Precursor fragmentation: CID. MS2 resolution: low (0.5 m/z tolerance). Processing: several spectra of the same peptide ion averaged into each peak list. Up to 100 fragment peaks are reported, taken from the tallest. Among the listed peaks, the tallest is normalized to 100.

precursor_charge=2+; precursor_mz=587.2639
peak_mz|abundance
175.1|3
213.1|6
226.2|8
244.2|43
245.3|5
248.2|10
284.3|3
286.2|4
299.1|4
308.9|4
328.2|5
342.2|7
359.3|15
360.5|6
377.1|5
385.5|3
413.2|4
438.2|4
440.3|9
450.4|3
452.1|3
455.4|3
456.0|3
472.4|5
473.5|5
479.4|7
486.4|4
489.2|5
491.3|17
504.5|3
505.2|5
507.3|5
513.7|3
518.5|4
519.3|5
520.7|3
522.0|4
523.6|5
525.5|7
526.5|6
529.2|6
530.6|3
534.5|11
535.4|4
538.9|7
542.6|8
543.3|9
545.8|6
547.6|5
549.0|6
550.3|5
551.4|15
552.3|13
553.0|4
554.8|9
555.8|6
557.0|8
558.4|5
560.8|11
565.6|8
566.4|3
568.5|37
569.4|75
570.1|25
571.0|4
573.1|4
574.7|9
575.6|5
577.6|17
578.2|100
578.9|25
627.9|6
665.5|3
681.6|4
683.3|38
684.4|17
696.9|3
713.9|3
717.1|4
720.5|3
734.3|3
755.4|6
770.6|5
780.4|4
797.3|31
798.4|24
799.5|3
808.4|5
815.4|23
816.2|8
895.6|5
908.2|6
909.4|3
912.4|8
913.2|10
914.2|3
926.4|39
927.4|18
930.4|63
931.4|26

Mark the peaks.
244.2 -> y2 +PK | 359.3 -> y3 +D | 472.4 -> y4 +I | 683.3 -> y6 +PN | 797.3 -> y7 +N | 926.4 -> y8 +E | 248.2 -> b2 +SC[+57.0215] | 377.1 -> b3 +E | 491.3 -> b4 +N | 815.4 -> b7 +PNI | 930.4 -> b8 +D | 570.1 -> b5-H2O | 912.4 -> b8-H2O | 578.2 -> p-H2O++ | 571.0 -> b5-H2O M+1 | 684.4 -> y6 M+1 | 927.4 -> y8 M+1 | 931.4 -> b8 M+1

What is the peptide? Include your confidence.
SC[+57.0215]ENPNIDPK [confident]

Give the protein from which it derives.
Uncharacterized transcriptional regulatory protein C3C7.04 (SPAC3C7.04, O14130), residues 394 to 403.

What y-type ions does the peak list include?
y2, y3, y4, y6, y7 and y8.

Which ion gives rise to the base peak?
m/z 578.2, ion p-H2O++, the whole peptide after loss of water.